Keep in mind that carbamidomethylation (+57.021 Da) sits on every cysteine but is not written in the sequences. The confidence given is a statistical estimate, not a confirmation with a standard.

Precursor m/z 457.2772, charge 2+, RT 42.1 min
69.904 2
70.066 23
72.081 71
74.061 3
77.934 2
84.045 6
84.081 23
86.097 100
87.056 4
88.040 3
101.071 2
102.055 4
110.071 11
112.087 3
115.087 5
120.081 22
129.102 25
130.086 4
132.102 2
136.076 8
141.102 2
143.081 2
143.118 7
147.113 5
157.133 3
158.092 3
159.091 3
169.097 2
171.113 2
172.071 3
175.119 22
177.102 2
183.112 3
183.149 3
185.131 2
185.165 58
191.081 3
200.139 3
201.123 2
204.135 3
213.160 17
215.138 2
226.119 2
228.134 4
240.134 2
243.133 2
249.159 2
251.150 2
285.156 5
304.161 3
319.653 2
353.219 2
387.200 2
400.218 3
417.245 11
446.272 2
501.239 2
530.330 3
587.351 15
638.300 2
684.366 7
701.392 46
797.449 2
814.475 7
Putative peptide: VLNGILER
Conf.: 99%
Precursor mass error: +0.6 ppm | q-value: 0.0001 | Measured neutral mass: 912.540 Da | Order taken from the database: none
Peak annotations:
175.119: y1
304.161: y2
417.245: y3
530.330: y4
587.351: y5
701.392: y6
814.475: y7
213.160: b2
158.092: y1-NH3
400.218: y3-NH3
684.366: y6-NH3
797.449: y7-NH3
185.165: a2
143.118: int. GI-CO
171.113: int. GI
172.071: int. NG
200.139: int. LN-CO
215.138: int. LE-CO
228.134: int. LN
243.133: int. LE
285.156: int. LNG
72.081: V immonium
84.045: E-H2O immonium
86.097: L/I immonium
87.056: N immonium
102.055: E immonium
112.087: R-NH3 immonium

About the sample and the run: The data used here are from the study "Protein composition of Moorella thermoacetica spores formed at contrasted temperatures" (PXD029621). Origin (species): Moorella thermoacetica ATCC 39073. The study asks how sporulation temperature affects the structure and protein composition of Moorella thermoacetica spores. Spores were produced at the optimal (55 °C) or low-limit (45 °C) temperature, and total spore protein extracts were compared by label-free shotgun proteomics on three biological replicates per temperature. The sample: strain: ATCC 39073; material: spores; treatment: sporulation at 55 °C; medium: meat liver agar; extract: total spore protein extract. Proteolysis was carried out with trypsin. MS instrument: Exactive Plus | fragmentation: HCD.